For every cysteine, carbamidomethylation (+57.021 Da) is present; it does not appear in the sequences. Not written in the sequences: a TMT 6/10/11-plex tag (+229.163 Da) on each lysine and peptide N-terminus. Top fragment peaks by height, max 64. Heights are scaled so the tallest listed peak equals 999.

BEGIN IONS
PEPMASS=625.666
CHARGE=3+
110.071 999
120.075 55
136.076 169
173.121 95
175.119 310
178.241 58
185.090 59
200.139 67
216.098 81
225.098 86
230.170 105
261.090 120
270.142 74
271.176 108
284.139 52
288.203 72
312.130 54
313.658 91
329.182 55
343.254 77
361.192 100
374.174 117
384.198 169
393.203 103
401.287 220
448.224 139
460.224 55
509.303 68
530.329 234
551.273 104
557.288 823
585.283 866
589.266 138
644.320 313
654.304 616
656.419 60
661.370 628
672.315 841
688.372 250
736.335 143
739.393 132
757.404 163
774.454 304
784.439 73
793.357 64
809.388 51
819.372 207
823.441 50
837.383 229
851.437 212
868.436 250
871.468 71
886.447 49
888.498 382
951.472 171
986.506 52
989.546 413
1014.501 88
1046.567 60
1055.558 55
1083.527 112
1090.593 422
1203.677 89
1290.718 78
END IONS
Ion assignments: none
Proposed sequence: unidentified
Precursor neutral mass: 1873.976 Da

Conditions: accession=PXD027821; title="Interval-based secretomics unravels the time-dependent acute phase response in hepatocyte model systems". This sample is of Homo sapiens origin. Recorded for this sample: material: secretome (cell culture supernatant). enzyme=trypsin. Acquisition instrument: Q Exactive.